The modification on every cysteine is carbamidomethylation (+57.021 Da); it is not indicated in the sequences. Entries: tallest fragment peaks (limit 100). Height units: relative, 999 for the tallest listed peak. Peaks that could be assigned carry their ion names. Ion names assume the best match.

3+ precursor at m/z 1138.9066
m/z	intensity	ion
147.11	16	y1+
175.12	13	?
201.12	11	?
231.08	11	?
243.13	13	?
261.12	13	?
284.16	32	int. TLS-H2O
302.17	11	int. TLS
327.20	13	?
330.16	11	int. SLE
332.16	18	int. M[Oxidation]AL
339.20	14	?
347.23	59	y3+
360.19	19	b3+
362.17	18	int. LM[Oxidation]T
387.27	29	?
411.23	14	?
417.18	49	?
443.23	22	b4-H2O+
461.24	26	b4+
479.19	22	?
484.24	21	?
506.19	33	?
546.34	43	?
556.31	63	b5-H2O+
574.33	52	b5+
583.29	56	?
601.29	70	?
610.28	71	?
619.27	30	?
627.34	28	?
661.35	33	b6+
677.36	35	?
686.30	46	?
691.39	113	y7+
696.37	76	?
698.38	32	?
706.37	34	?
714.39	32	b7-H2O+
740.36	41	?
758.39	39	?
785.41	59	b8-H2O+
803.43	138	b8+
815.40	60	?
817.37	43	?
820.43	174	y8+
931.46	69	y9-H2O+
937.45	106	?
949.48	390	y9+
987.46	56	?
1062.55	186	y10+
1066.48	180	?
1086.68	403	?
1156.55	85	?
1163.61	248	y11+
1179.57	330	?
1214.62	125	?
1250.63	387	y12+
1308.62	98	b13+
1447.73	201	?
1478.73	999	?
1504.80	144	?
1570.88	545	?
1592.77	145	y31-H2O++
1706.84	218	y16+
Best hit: VLM[Oxidation]TLSAAADTM[Oxidation]ALSSLEVDLSTIEEGSTVTVK, 90%
Modifications: oxidation on M3 and oxidation on M12
Elemental formula: C144H248N34O56S2
Calculated monoisotopic mass: 3413.7045 Da
Precursor error: -1.9 ppm
Backbone bonds with an ion: 15 of 32
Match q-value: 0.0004
Protein: Cytochrome b-c1 complex subunit Rieske, mitochondrial (PPAR00522_LOCUS325, A0A7S0UN45)
Protein positions: 115-147
Order not shown by the fragments: V1-M3, A9-A13, L14-L17, E18-L21, G27-V30, T31-V32

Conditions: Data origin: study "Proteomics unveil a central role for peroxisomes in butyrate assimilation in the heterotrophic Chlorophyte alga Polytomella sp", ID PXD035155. The sample comes from Polytomella sp. SAG 198.80. Conditions of this sample: strain: SAG 198.80; material: cells; medium: HBP medium with butyrate (1 gC/L); time: exponential growth phase. The enzyme used for digestion was trypsin. The peptides were measured on Q Exactive HF.